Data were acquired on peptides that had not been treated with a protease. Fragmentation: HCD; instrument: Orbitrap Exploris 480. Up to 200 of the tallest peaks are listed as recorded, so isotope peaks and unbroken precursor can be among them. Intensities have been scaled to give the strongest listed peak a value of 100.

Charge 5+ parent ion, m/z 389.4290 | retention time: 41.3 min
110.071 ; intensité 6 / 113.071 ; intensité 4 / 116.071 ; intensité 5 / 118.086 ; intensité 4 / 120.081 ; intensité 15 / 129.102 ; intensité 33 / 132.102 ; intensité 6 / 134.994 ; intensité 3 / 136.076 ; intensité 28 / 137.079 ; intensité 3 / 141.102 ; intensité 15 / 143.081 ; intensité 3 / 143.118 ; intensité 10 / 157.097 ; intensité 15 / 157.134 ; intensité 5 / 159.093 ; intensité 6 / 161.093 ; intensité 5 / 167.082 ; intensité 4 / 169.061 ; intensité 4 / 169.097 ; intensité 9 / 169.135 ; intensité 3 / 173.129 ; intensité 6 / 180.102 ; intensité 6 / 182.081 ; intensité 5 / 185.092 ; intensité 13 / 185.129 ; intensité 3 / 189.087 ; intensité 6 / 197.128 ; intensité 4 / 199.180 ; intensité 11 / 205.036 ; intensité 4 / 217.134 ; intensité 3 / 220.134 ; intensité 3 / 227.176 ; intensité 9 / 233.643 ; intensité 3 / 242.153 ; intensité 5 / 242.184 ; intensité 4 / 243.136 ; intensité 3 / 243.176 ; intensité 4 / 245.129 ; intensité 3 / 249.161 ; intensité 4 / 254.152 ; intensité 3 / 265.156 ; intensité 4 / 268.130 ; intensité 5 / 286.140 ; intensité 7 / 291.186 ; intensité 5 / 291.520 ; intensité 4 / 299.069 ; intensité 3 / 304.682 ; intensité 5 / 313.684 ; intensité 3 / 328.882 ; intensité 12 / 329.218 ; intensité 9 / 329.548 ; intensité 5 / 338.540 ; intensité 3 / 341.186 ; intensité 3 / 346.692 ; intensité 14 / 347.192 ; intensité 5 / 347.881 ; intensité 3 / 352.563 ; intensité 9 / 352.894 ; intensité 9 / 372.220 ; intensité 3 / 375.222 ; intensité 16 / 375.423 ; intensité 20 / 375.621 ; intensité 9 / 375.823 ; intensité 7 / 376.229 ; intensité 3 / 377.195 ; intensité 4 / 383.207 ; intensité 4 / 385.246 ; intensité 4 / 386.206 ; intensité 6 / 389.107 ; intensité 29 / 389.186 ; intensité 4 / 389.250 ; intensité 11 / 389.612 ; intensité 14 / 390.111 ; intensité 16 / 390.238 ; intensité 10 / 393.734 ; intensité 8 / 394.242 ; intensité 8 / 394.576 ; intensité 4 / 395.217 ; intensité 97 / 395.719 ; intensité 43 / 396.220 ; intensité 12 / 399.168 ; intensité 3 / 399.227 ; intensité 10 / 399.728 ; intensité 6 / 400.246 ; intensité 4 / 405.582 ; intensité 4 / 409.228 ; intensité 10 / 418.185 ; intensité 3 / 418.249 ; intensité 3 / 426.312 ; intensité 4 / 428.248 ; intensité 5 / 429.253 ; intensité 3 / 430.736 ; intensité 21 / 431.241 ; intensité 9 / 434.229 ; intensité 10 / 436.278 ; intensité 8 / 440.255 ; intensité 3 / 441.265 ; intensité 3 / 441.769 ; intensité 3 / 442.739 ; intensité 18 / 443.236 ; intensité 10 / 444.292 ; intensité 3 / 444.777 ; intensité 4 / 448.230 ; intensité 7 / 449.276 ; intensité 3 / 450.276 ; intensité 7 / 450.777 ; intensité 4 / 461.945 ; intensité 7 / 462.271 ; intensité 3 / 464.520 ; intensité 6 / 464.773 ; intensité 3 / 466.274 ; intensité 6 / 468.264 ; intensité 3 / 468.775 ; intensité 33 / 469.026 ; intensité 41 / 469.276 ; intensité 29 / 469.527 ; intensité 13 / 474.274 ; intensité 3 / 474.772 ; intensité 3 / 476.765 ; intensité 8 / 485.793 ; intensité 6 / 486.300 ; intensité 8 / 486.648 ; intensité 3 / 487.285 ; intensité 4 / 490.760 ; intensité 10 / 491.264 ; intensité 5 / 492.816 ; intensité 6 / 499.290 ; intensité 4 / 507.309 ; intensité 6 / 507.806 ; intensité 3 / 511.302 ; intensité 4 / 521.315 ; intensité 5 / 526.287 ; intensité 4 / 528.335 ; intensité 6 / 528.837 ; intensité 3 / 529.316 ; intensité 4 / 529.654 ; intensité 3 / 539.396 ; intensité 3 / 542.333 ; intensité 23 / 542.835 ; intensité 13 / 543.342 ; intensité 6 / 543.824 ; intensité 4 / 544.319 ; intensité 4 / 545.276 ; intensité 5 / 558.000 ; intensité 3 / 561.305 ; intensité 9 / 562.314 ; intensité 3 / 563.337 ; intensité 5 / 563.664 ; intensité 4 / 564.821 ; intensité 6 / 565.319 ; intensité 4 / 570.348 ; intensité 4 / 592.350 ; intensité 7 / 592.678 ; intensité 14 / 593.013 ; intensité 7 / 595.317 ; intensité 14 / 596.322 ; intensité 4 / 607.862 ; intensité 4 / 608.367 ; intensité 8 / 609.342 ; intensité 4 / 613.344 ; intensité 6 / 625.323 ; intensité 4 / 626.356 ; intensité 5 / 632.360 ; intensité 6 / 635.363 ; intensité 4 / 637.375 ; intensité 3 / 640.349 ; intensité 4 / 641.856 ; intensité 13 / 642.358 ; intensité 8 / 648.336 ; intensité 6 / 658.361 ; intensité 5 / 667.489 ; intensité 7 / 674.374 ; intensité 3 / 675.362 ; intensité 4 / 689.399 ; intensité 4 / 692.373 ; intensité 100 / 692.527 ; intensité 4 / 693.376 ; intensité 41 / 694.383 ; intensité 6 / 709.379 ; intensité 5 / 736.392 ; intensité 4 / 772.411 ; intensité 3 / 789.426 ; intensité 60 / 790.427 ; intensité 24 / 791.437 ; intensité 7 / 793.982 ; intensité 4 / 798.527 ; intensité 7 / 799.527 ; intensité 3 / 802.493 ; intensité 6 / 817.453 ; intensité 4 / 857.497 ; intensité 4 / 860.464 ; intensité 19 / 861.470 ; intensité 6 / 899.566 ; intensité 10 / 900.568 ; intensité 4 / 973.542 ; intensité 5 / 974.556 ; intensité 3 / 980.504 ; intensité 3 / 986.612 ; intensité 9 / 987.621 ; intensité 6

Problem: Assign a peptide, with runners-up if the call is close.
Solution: APSTMKIKIIAPPERKY (very high, 99%)

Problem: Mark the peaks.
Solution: y5 692.373, y6++ 395.217, y6 789.426, y6++ M+1 395.719, y5 M+1 693.376, imm. Y 136.076, y6 M+1 790.427, b10++ 542.333, y7++ 430.736, y16^5 M+1 375.423, y7 860.464, y16^5 375.222, a2 141.102, internal PS-CO 157.097, y5++ 346.692, y4 595.317, b10++ M+1 542.835, internal PS 185.092, y6++ M+2 396.220, internal II-CO 199.180, b2 169.097, y16^5 M+2 375.621, y7++ M+1 431.241, internal II 227.176, b13+++ 450.276, internal PST 286.140, y16^5 M+3 375.823, y15+++ 592.350, y6 M+2 791.437, y7 M+1 861.470, b9++ 485.793, y5 M+2 694.383, b10++ M+2 543.342, y6-H2O++ 386.206, internal ST 189.087, y3 466.274, internal ST-CO 161.093, y14+++ 563.337, y5++ M+1 347.192, internal PSTMK 545.276, internal PST-H2O 268.130, internal PSTMKI 658.361, y8 973.542, internal IA-CO 157.134, y1 182.081, y4 M+1 596.322, y13++ 793.982, b8 857.497, y9++ 543.824, internal PER 383.207, internal PERK 511.302, internal PS-H2O 167.082, y8++ 487.285, internal KIIA 426.312, y10++ 607.862, y10+++ 405.582, y3++ 233.643, internal IA 185.129, imm. Y M+1 137.079, y5-H2O 674.374, y6-NH3 772.411, internal TMKI 474.274